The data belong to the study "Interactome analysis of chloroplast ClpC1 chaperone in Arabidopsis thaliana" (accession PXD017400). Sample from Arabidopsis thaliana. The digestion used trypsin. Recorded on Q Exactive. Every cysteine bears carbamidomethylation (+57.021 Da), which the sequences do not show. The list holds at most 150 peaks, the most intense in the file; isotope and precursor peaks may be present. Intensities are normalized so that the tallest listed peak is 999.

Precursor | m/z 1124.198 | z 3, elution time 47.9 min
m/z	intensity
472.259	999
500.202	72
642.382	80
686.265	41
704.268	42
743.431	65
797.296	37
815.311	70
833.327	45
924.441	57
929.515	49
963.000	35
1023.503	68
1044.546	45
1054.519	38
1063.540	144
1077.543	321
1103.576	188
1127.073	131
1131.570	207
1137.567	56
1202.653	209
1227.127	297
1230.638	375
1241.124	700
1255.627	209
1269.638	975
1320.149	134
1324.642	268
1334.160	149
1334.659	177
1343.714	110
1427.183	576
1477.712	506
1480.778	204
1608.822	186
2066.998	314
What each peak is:
m/z 500.202: b5-H2O
m/z 642.382: y6
m/z 686.265: b7-H2O
m/z 704.268: b7
m/z 743.431: y7
m/z 815.311: b8-H2O
m/z 833.327: b8
m/z 929.515: y8
m/z 1044.546: y9
m/z 1077.543: y19²⁺
m/z 1127.073: y20²⁺
m/z 1131.570: y10
m/z 1230.638: y11
m/z 1241.124: y22²⁺
m/z 1269.638: y23²⁺
m/z 1334.160: y24²⁺
m/z 1334.659: y24²⁺ iso1
m/z 1343.714: y12
m/z 1427.183: y26²⁺
m/z 1477.712: y27²⁺
m/z 1480.778: y13
m/z 1608.822: y14
Top hit: AESETGEEGPMVTESDIQHIVSS(+27.99)WTGIPVEK - 0.80; alternatively AESETGEEGPMVTESDIQHIVS(+27.99)SWTGIPVEK - 0.10
From protein: Chaperone protein ClpC1, chloroplastic (CLPC1, Q9FI56)
Residues: 560-590
Organism: Arabidopsis thaliana
Measured neutral mass: 3369.572 Da